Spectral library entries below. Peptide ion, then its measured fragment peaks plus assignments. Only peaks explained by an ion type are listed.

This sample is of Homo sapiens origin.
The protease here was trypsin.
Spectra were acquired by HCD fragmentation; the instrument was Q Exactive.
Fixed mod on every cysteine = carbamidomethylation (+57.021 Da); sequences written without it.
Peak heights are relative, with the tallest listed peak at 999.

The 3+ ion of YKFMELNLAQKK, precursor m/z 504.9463
101.071(27) Q immonium
102.055(56) E immonium
104.053(49) M immonium
120.081(249) F immonium
129.102(999) y1-18
130.086(74) y1-17
136.076(435) Y immonium
147.113(111) y1
200.103(47) internal AQ
200.139(40) internal LN-28
228.134(50) internal LN
251.121(199) internal FM-28
257.160(36) internal QK
261.090(45) internal ME
275.138(45) b2-17
275.208(116) y2
279.116(92) internal FM
292.165(96) b2
294.197(30) y5^2
385.255(47) y3-18
386.238(60) y3-17
403.265(57) y3
408.159(107) internal FME
439.234(58) b3
474.303(304) y4
537.800(63) y9^2
587.391(157) y5
611.336(166) y10^2
675.384(75) y11^2
684.403(91) y6-17
699.314(105) b5
701.429(208) y6
797.486(35) y7-17
812.407(43) b6
814.515(99) y7
925.540(29) y8-18
926.435(70) b7
943.557(158) y8
1074.600(44) y9
Confidence in the match: almost certain